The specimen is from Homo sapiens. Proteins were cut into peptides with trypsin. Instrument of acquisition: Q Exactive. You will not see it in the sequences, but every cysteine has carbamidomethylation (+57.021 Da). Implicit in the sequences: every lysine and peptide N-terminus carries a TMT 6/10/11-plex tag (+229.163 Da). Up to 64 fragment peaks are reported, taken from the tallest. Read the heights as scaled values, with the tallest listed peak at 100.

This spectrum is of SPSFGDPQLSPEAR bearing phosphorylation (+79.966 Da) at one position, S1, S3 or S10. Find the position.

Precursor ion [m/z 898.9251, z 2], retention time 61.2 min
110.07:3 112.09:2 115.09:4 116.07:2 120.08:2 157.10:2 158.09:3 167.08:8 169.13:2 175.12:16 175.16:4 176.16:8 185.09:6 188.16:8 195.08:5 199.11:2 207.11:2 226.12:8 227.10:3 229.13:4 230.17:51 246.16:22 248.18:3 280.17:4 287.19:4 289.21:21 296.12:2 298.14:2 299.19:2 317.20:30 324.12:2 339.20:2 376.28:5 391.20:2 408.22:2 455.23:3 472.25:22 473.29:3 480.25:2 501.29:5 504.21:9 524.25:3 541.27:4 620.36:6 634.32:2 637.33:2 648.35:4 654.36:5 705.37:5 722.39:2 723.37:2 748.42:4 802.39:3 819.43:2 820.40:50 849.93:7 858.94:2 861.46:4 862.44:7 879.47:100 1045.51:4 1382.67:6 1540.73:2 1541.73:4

Fits S10, not S3: b3 at 501.29, b5 at 705.37 and b6 at 820.40. With the modification on S10 there is a fit to b1 at 317.20, b3 at 501.29 and b6 at 820.40; with it on S1 there is not. The site is S10, that is, SPSFGDPQLS[Phospho]PEAR.

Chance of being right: 0.99
Labelled peaks: y8-H3PO4 (879.47), intact tag (230.17), b6 (820.40), b1 (317.20), y2 (246.16), y4 (472.25), a1 (289.21), y1 (175.12), internal-PSFGD (504.21), internal-PQ (226.12), internal-PS-H2O (167.08), prec-H3PO4^2 (849.93), y13-H3PO4 (1382.67), a4 (620.36), internal-PS (185.09), b3 (501.29), y6-H3PO4 (654.36), b5 (705.37), y5-H3PO4 (541.27), b8 (1045.51), y2-NH3 (229.13), b4 (648.35), internal-PE (227.10), y4-NH3 (455.23), y1-NH3 (158.09), a3 (473.29), b6-H2O (802.39), internal-PE-CO (199.11), F immonium (120.08), R-NH3 immonium (112.09), internal-PS-CO (157.10), internal-PQL (339.20), internal-PEA (298.14)